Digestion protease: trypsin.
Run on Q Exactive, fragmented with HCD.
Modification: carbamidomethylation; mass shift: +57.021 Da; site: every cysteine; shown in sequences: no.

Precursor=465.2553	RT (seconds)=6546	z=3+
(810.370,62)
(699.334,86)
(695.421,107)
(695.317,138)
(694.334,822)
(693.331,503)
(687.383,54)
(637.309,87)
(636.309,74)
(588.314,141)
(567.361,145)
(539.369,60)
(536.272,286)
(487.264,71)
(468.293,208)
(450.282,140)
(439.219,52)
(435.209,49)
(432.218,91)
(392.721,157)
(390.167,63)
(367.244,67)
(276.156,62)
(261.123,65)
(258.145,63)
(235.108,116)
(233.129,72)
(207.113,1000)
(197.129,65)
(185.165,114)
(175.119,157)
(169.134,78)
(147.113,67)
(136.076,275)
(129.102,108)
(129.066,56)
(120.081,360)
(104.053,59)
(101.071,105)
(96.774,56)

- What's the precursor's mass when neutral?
  In daltons, 1392.744, from (m/z − 1.00728) × 3.

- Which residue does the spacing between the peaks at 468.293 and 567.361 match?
  A residue mass of 99.068, that of valine (V), matches the observed gap of 99.068.

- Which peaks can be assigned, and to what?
  101.071 → immonium Q
129.102 → y1-H2O
136.076 → immonium Y
147.113 → y1
175.119 → b3-H2O^2+
258.145 → y2-H2O
276.156 → y2
367.244 → b3
390.167 → internal PYE
439.219 → y3
450.282 → b4-H2O
468.293 → b4
536.272 → y4
539.369 → a5
567.361 → b5
695.421 → b6
699.334 → y5
810.370 → y6-NH3

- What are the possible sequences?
  RPITVQYPYEK
Assignment confidence: 99%

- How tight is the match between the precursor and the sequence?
  Since the calculated m/z is 465.2540, the error works out to +2.8 ppm.

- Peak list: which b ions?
  b3, b4, b5 and b6.